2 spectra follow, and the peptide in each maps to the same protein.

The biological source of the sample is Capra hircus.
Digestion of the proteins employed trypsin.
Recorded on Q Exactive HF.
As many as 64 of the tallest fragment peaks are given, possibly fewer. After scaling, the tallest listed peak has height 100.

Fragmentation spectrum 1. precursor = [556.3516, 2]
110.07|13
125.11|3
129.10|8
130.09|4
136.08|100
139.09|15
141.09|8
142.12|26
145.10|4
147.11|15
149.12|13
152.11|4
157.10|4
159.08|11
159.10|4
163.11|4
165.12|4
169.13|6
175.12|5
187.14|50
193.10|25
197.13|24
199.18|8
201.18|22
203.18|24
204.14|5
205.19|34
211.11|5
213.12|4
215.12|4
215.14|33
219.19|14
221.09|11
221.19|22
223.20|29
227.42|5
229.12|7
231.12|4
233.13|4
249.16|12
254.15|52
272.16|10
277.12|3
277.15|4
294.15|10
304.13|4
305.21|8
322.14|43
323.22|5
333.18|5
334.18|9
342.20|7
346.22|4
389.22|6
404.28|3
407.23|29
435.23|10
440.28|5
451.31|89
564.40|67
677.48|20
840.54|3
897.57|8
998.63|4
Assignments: imm. Y 136.08 | int. TG 159.08 | a2+ 187.14 | int. GY-CO 193.10 | b2-H2O+ 197.13 | b2+ 215.14 | int. GY 221.09 | int. YI-CO 249.16 | b3-H2O+ 254.15 | b3+ 272.16 | int. YI 277.15 | int. TGY-H2O 304.13 | cleaved tag 305.21 | int. TGY 322.14 | int. GYI 334.18 | a4+ 407.23 | b4+ 435.23 | y1+ 451.31 | y2+ 564.40 | y3+ 677.48 | y4+ 840.54 | y5+ 897.57 | y6+ 998.63
Best candidate: ITGYIIK(itraq8)
P(correct): 99%

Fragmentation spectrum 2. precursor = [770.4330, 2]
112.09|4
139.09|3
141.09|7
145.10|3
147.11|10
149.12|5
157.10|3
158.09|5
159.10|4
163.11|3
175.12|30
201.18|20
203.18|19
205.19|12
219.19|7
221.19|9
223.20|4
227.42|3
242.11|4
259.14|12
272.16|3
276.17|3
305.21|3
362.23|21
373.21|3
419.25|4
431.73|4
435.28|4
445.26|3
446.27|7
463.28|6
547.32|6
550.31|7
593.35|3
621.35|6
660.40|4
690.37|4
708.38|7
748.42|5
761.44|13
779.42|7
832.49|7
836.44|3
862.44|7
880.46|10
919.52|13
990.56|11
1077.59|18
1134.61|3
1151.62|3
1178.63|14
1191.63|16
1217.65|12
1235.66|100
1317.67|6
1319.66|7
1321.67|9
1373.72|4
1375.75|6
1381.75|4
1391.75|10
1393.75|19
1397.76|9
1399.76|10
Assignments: imm. R-NH3 112.09 | y1-NH3+ 158.09 | y1+ 175.12 | y2-NH3+ 259.14 | int. LTG 272.16 | y2+ 276.17 | b1+ 362.23 | int. SATL 373.21 | a2+ 435.28 | y4+ 446.27 | b2+ 463.28 | y5+ 547.32 | b3+ 550.31 | a4+ 593.35 | b4+ 621.35 | y6+ 660.40 | b5-H2O+ 690.37 | b5+ 708.38 | p-H2O++ 761.44 | b6+ 779.42 | y8+ 832.49 | y9+ 919.52 | y10+ 990.56 | y11+ 1077.59 | b10+ 1151.62 | y12+ 1178.63
Best candidate: (itraq8)-GTSASATLTGLTR
P(correct): 99%

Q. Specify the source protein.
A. Fibronectin (FN1, A0A8C2PDG4).